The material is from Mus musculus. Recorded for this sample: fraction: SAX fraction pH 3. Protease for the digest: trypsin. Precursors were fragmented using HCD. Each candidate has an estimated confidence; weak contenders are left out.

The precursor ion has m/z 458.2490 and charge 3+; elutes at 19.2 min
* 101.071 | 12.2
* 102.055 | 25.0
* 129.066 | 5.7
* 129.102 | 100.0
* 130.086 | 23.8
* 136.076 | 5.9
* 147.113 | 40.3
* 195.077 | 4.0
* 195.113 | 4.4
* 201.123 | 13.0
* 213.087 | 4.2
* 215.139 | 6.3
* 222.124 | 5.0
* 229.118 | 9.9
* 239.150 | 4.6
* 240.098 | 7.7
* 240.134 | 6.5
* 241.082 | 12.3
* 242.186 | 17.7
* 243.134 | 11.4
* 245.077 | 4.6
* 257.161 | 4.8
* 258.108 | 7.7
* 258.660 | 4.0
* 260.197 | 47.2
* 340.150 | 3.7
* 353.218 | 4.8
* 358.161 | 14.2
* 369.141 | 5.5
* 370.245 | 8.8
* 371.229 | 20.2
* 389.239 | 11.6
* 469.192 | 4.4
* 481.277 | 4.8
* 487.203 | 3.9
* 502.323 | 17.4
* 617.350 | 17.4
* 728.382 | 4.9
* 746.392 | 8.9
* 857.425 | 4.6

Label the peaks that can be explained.
147.113 → y1
260.197 → y2
389.239 → y3
502.323 → y4
617.350 → y5
746.392 → y6
242.186 → b2
370.245 → b3
129.102 → y1-H2O
130.086 → y1-NH3
371.229 → y3-H2O
728.382 → y6-H2O
857.425 → y7-NH3
353.218 → b3-NH3
481.277 → b4-H2O
201.123 → int(DL-CO)
215.139 → int(LE-CO)
229.118 → int(DL)
240.098 → int(QE-H2O)
243.134 → int(LE)
245.077 → int(ED)
257.161 → int(KQ)
258.108 → int(QE)
340.150 → int(EDL-H2O)
358.161 → int(EDL)
487.203 → int(EDLE)
101.071 → Imm-Q
102.055 → Imm-E

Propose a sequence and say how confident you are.
1. LKQEQEDLELK (confident)